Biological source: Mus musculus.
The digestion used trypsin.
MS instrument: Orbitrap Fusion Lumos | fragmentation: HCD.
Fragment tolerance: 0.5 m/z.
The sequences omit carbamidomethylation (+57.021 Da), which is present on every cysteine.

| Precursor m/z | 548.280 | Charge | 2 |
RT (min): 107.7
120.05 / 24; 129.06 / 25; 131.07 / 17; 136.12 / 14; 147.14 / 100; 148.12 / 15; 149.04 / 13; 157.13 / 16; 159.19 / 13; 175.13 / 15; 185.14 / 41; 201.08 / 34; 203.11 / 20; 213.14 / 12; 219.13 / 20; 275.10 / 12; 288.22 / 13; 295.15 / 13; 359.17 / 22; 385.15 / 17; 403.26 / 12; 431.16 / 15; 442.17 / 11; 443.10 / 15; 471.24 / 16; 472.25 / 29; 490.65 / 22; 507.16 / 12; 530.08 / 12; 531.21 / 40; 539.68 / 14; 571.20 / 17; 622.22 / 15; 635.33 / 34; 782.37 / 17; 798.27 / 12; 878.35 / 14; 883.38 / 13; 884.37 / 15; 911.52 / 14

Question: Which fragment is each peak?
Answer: 175.13 (y1 +R); 288.22 (y2 +L); 359.17 (y3 +A); 472.25 (y4 +L); 635.33 (y5 +Y); 782.37 (y6 +M[+15.9949]); 883.38 (y7 +T); 442.17 (y7++); 490.65 (y8++ +P); 213.14 (b2 +DP); 157.13 (y1-H2O); 443.10 (b4-H2O); 185.14 (a2); 136.12 (Y immonium)

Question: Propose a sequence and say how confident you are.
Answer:
- DPTM[+15.9949]YLALR | 99%

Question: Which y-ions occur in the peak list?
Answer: y1, y2, y3, y4, y5, y6, y7 and y8.